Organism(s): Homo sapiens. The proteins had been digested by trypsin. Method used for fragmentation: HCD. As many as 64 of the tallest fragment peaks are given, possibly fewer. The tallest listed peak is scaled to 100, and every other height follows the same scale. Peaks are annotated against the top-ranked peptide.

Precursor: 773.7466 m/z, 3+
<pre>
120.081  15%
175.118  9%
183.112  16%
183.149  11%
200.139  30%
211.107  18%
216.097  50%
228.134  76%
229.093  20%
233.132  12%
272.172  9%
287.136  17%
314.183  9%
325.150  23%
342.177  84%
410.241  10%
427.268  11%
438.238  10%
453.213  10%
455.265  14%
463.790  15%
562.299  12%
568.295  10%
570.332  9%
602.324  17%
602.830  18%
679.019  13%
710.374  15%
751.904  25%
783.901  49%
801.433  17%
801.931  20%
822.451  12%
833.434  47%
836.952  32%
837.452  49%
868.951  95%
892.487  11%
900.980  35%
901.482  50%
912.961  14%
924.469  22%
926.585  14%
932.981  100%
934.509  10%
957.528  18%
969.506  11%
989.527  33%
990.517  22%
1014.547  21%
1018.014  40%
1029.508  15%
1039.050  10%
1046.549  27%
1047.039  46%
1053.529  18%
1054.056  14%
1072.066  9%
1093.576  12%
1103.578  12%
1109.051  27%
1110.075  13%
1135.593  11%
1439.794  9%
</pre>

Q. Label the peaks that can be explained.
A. 175.118 [y1]; 272.172 [y2]; 602.324 [y10++]; 710.374 [y12++]; 783.901 [y13++]; 833.434 [y14++]; 868.951 [y15++]; 932.981 [y16++]; 989.527 [y17++]; 1046.549 [y18++]; 1103.578 [y19++]; 228.134 [b2]; 342.177 [b3]; 455.265 [b4]; 570.332 [y10-CH4SO++]; 751.904 [y13-CH4SO++]; 801.433 [y14-CH4SO++]; 836.952 [y15-CH4SO++]; 900.980 [y16-CH4SO++]; 924.469 [y16-NH3++]; 957.528 [y17-CH4SO++]; 1014.547 [y18-CH4SO++]; 211.107 [b2-NH3]; 325.150 [b3-NH3]; 438.238 [b4-NH3]; 200.139 [a2]; 314.183 [a3]; 427.268 [a4]; 229.093 [int NN]; 120.081 [immonium F]; 602.830 [y10++ isotope]; 801.931 [y14-CH4SO++ isotope]; 837.452 [y15-CH4SO++ isotope]; 901.482 [y16-CH4SO++ isotope]

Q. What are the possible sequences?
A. LNNLQAVFTDLSSM[Oxidation]DLIRPR [90%]

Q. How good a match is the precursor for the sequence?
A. theoretical_mz=773.7424; error=+5.5 ppm.

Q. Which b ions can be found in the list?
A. b2, b3 and b4.

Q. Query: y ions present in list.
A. y1, y2, y10, y12, y13, y14, y15, y16, y17, y18 and y19.

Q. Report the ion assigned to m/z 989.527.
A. m/z 989.527 is assigned as y17++, that is, the last 17 residues (LQAVFTDLSSMDLIRPR), charge 2+.